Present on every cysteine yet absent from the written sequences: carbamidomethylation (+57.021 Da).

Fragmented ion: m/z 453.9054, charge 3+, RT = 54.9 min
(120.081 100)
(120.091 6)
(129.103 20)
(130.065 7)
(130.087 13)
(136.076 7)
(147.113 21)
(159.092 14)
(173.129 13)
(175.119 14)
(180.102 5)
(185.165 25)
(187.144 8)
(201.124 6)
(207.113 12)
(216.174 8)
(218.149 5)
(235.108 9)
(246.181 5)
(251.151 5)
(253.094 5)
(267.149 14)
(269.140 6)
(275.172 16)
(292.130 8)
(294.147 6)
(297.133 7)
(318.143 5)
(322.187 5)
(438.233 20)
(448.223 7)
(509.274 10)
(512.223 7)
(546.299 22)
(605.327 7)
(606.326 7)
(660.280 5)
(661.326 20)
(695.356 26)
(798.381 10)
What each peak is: 175.119 -> y1, 546.299 -> y5, 661.326 -> y6, 798.381 -> y7, 201.124 -> b2, 173.129 -> a2, 448.223 -> precursor-NH3+++, 120.081 -> immonium F
Leading candidate: LSFTIHDSGNLR
Est. probability: 90%
PTMs: none
Molecular formula: C59H94N18O19
Calculated monoisotopic mass: 1358.6943 Da
Explained intensity: 37%
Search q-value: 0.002
Protein match: NAD(P)-binding domain-containing protein (PMI0683, B4ET22)
Position in protein: 420-431
Taxon: Proteus mirabilis
Stretches of unproven order: L1-S2, F3-I5, S8-L11
Probably mixed in: VIWAYGAK, 2+, precursor 454.26. Ions: 147.113 -> y1, 218.149 -> y2, 275.172 -> y3, 438.233 -> y4, 509.274 -> y5, 695.356 -> y6

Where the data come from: Organisms in this study: Candida albicans and Proteus mirabilis HI4320. Recorded for this sample: strain: HI4320; medium: KBM cell culture medium; treatment: none (unconditioned medium); time: 5 h. The sample was digested using trypsin. The spectra were recorded on Q Exactive HF.